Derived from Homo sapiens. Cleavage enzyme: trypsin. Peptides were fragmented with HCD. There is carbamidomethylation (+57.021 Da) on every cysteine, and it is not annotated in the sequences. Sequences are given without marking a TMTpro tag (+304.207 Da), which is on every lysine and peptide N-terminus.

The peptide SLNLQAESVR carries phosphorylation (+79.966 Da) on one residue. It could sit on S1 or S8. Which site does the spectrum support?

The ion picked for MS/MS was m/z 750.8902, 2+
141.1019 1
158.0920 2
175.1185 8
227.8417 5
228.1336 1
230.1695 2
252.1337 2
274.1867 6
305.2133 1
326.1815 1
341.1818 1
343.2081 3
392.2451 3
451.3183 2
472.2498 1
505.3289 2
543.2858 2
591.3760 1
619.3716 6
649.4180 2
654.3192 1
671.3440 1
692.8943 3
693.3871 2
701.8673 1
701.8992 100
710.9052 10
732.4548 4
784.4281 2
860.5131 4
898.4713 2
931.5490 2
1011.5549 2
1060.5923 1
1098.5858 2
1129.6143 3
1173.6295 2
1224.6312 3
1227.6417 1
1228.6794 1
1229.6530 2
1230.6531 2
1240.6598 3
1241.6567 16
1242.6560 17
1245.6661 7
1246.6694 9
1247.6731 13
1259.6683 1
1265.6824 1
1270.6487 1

The signal assigned to b3 at 619.3716, b4 at 732.4548 and b5 at 860.5131 is compatible with S8 and not with S1. The site is S8: SLNLQAES(+79.97)VR.

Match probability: 99%
Marked peaks: 175.1185 y1; 274.1867 y2; 392.2451 b1; 505.3289 b2; 619.3716 b3; 732.4548 b4; 860.5131 b5; 931.5490 b6; 1060.5923 b7; 158.0920 y1-NH3; 343.2081 y3-H3PO4; 472.2498 y4-H3PO4; 543.2858 y5-H3PO4; 671.3440 y6-H3PO4; 784.4281 y7-H3PO4; 898.4713 y8-H3PO4; 1011.5549 y9-H3PO4; 1129.6143 b8-H3PO4; 1228.6794 b9-H3PO4; 591.3760 a3; 701.8992 prec-H3PO4 2+; 228.1336 LN internal; 305.2133 tag ion